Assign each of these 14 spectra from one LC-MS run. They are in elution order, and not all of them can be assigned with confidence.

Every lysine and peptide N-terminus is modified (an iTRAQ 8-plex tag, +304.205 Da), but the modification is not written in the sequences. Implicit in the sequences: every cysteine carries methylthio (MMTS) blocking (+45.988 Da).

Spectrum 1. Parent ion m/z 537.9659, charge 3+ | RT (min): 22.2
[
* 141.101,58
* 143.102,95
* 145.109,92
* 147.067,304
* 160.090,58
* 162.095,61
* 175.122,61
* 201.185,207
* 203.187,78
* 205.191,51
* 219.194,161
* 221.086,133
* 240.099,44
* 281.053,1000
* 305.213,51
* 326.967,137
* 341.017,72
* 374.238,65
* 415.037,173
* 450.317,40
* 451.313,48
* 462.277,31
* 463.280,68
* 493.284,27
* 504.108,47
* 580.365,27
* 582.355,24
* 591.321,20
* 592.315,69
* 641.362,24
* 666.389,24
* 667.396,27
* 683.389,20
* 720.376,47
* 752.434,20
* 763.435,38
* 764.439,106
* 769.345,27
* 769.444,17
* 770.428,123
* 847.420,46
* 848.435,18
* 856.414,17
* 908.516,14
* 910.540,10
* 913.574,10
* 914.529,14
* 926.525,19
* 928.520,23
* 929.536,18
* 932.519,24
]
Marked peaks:
- 451.313: y1
- 463.280: b2
- 580.365: y2
- 592.315: b3
- 667.396: y3
- 720.376: b4
- 764.439: y4
- 848.435: b5
ID: SAEQQPSEK, probability 0.90
Mods: only the fixed ones
Share of listed intensity explained: 10%

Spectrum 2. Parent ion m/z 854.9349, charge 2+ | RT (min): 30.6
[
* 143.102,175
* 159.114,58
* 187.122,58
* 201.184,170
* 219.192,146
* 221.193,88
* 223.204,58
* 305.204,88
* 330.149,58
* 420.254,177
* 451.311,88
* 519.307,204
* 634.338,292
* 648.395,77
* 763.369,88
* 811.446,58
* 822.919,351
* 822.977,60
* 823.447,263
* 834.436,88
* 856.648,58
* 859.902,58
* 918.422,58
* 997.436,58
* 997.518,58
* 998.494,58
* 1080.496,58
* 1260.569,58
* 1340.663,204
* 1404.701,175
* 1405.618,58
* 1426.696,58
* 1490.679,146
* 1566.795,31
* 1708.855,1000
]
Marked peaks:
- 451.311: y1
- 519.307: b2
- 634.338: b3
- 648.395: y3-CH4SO
- 763.369: b4
ID: DVDEAYM[+15.9949]NK, probability 0.90
Mods: oxidation on M7
Share of listed intensity explained: 16%

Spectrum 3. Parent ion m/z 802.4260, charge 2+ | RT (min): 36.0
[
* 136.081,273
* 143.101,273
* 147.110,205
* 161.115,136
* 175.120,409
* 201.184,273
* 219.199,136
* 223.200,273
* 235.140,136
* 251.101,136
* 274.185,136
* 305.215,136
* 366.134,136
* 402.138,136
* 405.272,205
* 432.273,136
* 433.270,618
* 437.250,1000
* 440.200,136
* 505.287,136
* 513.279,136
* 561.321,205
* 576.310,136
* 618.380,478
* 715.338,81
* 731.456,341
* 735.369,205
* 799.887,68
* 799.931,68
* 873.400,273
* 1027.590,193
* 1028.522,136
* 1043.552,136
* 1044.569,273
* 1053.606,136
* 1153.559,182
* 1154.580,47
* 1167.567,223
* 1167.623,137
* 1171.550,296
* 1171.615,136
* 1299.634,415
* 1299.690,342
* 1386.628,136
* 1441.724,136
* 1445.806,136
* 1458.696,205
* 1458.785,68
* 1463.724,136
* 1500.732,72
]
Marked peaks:
- 175.120: y1
- 274.185: y2
- 405.272: a1
- 433.270: b1
- 437.250: y3
- 561.321: b2
- 715.338: y5
- 873.400: y7
- 1153.559: y10-H2O
ID: QQGLASYDYVR, probability 0.99
Mods: only the fixed ones
Share of listed intensity explained: 29%

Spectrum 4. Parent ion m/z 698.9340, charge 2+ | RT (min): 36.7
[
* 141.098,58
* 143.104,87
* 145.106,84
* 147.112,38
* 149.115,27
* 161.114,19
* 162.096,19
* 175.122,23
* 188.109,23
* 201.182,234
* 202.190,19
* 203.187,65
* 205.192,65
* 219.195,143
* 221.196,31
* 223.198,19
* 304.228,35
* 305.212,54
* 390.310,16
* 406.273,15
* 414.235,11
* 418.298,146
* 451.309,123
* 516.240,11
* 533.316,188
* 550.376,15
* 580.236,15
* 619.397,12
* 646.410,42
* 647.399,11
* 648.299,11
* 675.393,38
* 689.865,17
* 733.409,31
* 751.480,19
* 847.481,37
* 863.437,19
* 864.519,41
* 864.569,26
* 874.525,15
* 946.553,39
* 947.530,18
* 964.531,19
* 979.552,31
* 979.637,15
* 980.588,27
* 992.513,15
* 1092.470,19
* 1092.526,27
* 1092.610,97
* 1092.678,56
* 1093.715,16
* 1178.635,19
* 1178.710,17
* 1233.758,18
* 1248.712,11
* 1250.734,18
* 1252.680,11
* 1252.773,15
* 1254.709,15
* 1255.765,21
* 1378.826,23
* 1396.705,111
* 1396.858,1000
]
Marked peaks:
- 305.212: tag ion
- 418.298: b1
- 533.316: b2
- 550.376: y2
- 646.410: b3
- 647.399: y3-NH3
- 847.481: b5
- 946.553: b6
- 1396.858: precursor
ID: IDISNVK, probability 0.70; alternatively LDISNVK, probability 0.20
Mass alone cannot separate the I and L versions.

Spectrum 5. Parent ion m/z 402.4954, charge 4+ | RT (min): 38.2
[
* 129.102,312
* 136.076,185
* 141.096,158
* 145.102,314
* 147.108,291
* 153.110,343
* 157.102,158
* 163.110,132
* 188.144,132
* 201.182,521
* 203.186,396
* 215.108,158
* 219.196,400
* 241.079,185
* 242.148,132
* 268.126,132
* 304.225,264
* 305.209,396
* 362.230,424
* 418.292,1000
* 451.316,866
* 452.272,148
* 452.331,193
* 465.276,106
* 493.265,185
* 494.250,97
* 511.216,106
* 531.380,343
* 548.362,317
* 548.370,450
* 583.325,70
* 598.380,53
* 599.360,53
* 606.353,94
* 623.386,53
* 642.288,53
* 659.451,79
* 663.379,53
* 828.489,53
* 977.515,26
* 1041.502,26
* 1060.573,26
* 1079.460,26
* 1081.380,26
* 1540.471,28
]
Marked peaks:
- 418.292: b1
- 451.316: y1
- 531.380: b2
- 548.370: y2
- 659.451: b3
- 828.489: b5-NH3
ID: ILQEGVDPK, probability 0.95
Mods: only the fixed ones
Share of listed intensity explained: 29%

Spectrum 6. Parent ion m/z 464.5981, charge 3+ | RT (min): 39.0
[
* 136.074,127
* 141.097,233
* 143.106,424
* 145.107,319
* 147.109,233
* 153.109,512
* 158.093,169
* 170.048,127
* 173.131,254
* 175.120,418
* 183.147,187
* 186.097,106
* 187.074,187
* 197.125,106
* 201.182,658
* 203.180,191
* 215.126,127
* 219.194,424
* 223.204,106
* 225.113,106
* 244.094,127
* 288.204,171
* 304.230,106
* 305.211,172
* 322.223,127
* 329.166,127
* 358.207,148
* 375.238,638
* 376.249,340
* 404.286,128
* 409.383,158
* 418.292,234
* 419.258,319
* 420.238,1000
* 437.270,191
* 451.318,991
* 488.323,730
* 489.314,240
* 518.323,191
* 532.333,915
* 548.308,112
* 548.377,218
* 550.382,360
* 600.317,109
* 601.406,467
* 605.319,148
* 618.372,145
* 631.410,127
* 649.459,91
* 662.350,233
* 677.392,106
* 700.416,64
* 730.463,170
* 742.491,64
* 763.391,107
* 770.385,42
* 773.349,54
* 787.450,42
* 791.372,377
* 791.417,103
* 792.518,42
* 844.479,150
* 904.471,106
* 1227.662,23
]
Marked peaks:
- 158.093: y1-NH3
- 175.120: y1
- 244.094: internal GGE
- 288.204: y2
- 358.207: y3-NH3
- 375.238: y3
- 420.238: b1
- 488.323: y4
- 548.308: b2
- 601.406: y5
- 605.319: b3
- 662.350: b4
- 763.391: a5
- 791.372: b5
- 844.479: y8
- 904.471: b6
ID: DQGGELLSLR, probability 0.99
Mods: only the fixed ones
Share of listed intensity explained: 33%

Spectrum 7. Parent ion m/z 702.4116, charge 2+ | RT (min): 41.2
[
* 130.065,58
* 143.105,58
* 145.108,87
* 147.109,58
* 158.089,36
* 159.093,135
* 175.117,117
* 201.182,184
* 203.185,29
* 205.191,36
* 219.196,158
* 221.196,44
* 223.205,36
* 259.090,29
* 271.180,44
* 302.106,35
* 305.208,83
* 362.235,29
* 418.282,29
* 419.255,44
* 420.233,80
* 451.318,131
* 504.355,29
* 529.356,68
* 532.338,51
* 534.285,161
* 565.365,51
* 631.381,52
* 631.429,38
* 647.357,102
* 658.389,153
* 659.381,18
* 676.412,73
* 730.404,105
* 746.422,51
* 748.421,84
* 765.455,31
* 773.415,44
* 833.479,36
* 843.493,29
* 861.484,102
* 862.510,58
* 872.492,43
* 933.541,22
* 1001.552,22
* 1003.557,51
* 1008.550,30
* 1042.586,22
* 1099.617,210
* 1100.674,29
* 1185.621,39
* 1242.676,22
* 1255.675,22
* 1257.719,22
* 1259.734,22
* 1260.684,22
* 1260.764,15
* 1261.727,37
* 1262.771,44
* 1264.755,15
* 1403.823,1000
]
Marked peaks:
- 158.089: y1-NH3
- 175.117: y1
- 271.180: y2-NH3
- 362.235: b1
- 419.255: b2
- 529.356: y5
- 532.338: b3
- 658.389: y6
- 746.422: b5
- 773.415: y7
- 872.492: y8
- 1042.586: y10
- 1403.823: precursor
ID: GGIVDEGALLR, probability 0.99
Mods: only the fixed ones
Share of listed intensity explained: 37%

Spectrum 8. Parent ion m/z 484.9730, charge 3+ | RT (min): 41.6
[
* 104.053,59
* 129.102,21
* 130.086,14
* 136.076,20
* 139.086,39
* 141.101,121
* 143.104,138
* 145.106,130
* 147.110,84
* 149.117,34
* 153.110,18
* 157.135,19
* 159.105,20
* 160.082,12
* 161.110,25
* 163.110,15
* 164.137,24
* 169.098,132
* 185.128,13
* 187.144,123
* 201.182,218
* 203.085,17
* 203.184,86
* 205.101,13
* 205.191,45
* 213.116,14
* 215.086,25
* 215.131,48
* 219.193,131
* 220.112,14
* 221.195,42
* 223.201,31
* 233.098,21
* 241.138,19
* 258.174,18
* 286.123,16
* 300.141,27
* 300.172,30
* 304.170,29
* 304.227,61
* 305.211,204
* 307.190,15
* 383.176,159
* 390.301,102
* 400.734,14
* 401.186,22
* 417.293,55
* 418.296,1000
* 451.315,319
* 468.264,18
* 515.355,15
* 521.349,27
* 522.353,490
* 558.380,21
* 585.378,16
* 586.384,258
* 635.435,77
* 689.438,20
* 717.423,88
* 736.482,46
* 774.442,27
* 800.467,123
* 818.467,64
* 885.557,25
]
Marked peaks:
- 104.053: immonium M
- 141.101: internal PA-CO
- 169.098: internal PA
- 185.128: internal IA
- 203.085: internal AM
- 305.211: tag ion
- 390.301: a1
- 401.186: internal PAMT
- 418.296: b1
- 451.315: y1
- 522.353: y2
- 586.384: b3
- 635.435: y3
- 717.423: b4
- 736.482: y4
- 800.467: b5-H2O
- 818.467: b5
ID: IPAMTIAK, probability 0.99
Mods: only the fixed ones
Share of listed intensity explained: 61%

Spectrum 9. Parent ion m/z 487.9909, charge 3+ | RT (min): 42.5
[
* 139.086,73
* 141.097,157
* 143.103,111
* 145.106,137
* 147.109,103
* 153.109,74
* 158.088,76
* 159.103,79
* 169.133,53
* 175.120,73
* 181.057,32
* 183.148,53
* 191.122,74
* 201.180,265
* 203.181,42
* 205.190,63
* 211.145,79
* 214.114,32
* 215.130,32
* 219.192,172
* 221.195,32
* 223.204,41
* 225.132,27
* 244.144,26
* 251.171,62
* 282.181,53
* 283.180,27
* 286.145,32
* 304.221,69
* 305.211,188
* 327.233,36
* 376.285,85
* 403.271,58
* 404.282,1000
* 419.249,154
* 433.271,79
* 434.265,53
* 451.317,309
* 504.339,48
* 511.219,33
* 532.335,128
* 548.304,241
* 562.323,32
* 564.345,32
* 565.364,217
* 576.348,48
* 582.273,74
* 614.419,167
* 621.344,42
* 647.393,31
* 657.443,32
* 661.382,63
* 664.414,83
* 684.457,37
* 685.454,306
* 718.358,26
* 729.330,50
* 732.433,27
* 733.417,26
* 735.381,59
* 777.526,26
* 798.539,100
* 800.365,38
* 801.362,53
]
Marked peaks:
- 282.181: internal PLA
- 283.180: y2²⁺
- 305.211: tag ion
- 376.285: a1
- 404.282: b1
- 451.317: y1
- 565.364: y2
- 614.419: b3
- 647.393: y3-NH3
- 685.454: b4
- 777.526: y4
- 798.539: b5
ID: VPLAIVNK, probability 0.99
Mods: only the fixed ones
Share of listed intensity explained: 41%

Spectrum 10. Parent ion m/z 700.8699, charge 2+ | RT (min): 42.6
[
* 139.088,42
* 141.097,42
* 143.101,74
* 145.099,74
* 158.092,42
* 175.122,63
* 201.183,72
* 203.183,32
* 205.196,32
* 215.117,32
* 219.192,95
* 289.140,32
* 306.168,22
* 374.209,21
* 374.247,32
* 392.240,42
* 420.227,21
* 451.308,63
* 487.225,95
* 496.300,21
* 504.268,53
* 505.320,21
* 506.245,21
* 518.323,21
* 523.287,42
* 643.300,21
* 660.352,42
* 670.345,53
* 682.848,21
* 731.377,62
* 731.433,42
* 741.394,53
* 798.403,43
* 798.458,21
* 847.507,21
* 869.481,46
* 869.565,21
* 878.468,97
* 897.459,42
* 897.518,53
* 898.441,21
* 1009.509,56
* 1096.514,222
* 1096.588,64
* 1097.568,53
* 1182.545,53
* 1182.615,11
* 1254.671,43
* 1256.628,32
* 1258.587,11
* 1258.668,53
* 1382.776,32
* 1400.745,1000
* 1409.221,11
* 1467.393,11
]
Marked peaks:
- 158.092: y1-NH3
- 175.122: y1
- 392.240: b1
- 487.225: y4-NH3
- 504.268: y4
- 523.287: b2
- 660.352: y6
- 670.345: b3
- 731.377: y7
- 741.394: b4
- 798.403: b5
- 878.468: y8
- 1009.509: y9
- 1400.745: precursor
ID: SMFAGVPTMR, probability 0.99
Mods: only the fixed ones
Share of listed intensity explained: 51%

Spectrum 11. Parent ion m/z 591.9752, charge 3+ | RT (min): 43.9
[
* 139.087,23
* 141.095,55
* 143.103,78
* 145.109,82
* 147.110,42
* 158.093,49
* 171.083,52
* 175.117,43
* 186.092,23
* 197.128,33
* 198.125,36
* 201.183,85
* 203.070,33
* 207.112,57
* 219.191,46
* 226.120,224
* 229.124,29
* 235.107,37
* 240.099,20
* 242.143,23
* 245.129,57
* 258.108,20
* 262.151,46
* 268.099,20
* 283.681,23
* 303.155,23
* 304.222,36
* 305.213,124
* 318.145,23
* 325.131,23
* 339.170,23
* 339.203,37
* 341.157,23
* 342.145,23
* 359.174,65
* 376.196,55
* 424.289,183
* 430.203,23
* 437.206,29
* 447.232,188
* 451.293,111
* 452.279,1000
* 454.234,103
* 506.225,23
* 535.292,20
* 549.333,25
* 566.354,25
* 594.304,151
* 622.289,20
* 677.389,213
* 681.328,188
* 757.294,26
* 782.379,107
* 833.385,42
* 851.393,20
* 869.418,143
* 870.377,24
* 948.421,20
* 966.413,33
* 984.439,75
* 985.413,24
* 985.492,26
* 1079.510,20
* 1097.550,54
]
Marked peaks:
- 158.093: y1-NH3
- 175.117: y1
- 198.125: internal PQ-CO
- 207.112: internal SF-CO
- 226.120: internal PQ
- 235.107: internal SF
- 245.129: y2-NH3
- 262.151: y2
- 305.213: tag ion
- 339.203: internal PQL
- 359.174: y3-NH3
- 376.196: y3
- 424.289: a1
- 430.203: y4-NH3
- 447.232: y4
- 452.279: b1
- 549.333: b2
- 594.304: y5
- 677.389: b3
- 681.328: y6
- 782.379: y7
- 851.393: y8-H2O
- 869.418: y8
- 966.413: y9-H2O
- 984.439: y9
- 1079.510: y10-H2O
ID: FPQLDSTSFANSR, probability 0.99
Mods: only the fixed ones
Share of listed intensity explained: 70%

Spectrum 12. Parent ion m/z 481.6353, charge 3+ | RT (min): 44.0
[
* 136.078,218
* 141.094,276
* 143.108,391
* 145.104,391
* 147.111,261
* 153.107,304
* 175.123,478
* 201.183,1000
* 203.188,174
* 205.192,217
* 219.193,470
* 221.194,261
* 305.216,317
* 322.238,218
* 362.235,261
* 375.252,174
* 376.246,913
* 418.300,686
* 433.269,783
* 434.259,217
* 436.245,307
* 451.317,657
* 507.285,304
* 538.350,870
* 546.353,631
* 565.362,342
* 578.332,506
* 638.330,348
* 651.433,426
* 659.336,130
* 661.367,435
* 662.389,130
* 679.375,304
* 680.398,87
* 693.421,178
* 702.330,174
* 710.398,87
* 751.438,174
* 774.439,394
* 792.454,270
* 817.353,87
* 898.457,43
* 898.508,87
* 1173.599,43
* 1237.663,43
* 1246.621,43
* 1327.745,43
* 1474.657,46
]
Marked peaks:
- 376.246: b1
- 451.317: y1
- 507.285: b2
- 538.350: y2
- 578.332: b3
- 651.433: y3
- 661.367: b4-H2O
- 679.375: b4
- 774.439: b5-H2O
- 792.454: b5
ID: AMATLLSK, probability 0.99
Mods: only the fixed ones
Share of listed intensity explained: 33%

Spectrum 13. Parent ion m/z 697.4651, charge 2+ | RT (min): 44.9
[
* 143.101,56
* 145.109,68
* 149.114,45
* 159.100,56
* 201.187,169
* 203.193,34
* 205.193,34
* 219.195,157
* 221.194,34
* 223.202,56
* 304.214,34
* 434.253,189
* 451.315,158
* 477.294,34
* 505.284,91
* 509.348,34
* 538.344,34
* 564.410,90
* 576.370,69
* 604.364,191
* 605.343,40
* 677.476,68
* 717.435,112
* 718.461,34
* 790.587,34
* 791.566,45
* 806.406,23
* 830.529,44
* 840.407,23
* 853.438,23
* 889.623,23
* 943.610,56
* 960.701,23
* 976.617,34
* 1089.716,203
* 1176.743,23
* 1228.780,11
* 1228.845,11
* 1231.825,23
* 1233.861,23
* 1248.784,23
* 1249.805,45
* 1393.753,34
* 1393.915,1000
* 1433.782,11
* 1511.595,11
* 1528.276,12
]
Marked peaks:
- 434.253: b1
- 451.315: y1
- 477.294: a2
- 505.284: b2
- 564.410: y2
- 576.370: a3
- 604.364: b3
- 677.476: y3
- 717.435: b4
- 830.529: b5
- 889.623: y5
- 943.610: b6
- 1393.915: precursor
ID: EAVLLLK, probability 0.99
Mods: only the fixed ones
Share of listed intensity explained: 58%

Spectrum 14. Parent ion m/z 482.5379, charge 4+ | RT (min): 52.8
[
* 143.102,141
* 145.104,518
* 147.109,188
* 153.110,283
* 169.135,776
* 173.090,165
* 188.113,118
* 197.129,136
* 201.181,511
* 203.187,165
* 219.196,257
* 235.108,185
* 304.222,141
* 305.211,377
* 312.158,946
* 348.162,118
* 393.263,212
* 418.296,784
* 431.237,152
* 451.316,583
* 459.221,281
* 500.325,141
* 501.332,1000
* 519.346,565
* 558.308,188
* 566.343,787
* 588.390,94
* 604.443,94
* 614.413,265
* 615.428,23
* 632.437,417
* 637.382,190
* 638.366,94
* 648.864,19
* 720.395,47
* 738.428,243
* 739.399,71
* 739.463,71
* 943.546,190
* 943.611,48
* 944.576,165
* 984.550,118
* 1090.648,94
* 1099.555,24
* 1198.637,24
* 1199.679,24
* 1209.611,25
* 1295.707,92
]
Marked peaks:
- 169.135: internal PV-CO
- 173.090: internal TA
- 197.129: internal PV
- 305.211: tag ion
- 418.296: b1
- 451.316: y1
- 459.221: internal PVDF
- 501.332: b2-H2O
- 519.346: b2
- 566.343: y2
- 604.443: a3
- 614.413: b3-H2O
- 632.437: b3
- 637.382: y3
- 738.428: y4
- 984.550: y6
- 1090.648: b7
- 1295.707: y9
ID: ITLPVDFVTADK, probability 0.99
Mods: only the fixed ones
Share of listed intensity explained: 57%

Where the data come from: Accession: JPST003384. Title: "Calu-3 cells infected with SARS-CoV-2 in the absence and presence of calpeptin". Species: Homo sapiens. Recorded for this sample: strain: Calu-3; material: cells. Protease: trypsin. Instrument | TripleTOF 5600.